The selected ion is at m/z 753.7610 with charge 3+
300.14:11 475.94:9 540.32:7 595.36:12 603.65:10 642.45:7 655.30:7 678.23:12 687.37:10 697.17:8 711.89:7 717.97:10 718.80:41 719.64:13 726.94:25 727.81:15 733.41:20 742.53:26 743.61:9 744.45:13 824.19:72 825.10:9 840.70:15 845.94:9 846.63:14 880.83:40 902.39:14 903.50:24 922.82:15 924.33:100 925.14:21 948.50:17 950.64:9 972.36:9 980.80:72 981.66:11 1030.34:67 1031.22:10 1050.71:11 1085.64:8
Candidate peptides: {"AEVLSLYEAHPVPIIAIGAPAK": "probable, 90%"}
Modified residues: none; Elemental formula: C106H171N25O29; Calculated mass: 2258.2675 Da; Matched intensity: 57%; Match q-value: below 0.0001; Order not fixed by the main ion series: A1-E2, H10-V12, P13-K22
Explained peaks: 924.33 y18++; 980.80 y19++; 824.19 y16++; 1030.34 y20++; 880.83 y17++; 742.53 y15++; 948.50 a9+; 678.23 y14++; 595.36 b6-H2O+; 300.14 b3+; 687.37 y20+++; 475.94 y10++; 950.64 y10+; 655.30 b12++; 642.45 y13++

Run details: The sample was sourced from Eubacterium limosum. Sample details: strain: ATCC 8486; material: cells; medium: defined medium with 50 mM proline betaine; treatment: growth substrate proline betaine. Protease: trypsin. Spectra from Orbitrap Fusion. Low-resolution MS/MS; allow 0.5 m/z on fragment masses.